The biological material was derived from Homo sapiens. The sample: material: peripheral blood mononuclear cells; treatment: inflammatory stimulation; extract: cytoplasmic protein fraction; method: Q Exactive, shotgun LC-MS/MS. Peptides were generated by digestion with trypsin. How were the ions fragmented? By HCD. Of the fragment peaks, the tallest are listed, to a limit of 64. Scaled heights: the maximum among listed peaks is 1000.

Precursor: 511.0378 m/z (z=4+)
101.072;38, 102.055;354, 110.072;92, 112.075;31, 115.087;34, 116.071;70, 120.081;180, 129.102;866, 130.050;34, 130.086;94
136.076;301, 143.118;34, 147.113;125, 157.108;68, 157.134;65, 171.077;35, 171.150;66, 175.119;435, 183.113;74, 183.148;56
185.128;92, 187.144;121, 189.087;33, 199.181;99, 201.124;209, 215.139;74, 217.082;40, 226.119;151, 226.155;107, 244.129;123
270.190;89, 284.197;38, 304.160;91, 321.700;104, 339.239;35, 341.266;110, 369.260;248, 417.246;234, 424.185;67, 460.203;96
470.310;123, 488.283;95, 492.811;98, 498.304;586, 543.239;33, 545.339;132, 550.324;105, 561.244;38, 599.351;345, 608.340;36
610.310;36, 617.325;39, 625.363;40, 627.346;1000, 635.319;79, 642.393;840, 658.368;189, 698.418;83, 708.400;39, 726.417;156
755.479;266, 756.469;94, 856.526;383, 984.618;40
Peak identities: immonium E = 102.055, y1-18 = 157.108, y1 = 175.119, internal VT-18 = 183.113, internal TL-28 = 187.144, internal TD-28 = 189.087, internal VT = 201.124, internal TL = 215.139, internal TD = 217.082, internal PK = 226.155, internal DK = 244.129, b2 = 270.190, y2 = 304.160, y5^2 = 321.700, internal LPK = 339.239, a3 = 341.266, b3 = 369.260, y3 = 417.246, internal TDDK = 460.203, a4 = 470.310, y8^2 = 492.811, b4 = 498.304, y4 = 545.339, y9^2 = 550.324, a5 = 599.351, b5-17 = 610.310, y5-17 = 625.363, b5 = 627.346, b11-17^2 = 635.319, y5 = 642.393, y11^2 = 658.368, a6 = 698.418, b6-18 = 708.400, b6 = 726.417, y6 = 755.479, y7 = 856.526, y8 = 984.618
ID: RLVEEVTDDKTLPKLER
Confidence: high
Alternative assignments: none
Molecular formula: C88H153N25O30
Mass error: +0.3 ppm
Share of listed intensity explained: 71%
Cleavages seen: 14 of 16
Neutral mass: 2040.122 Da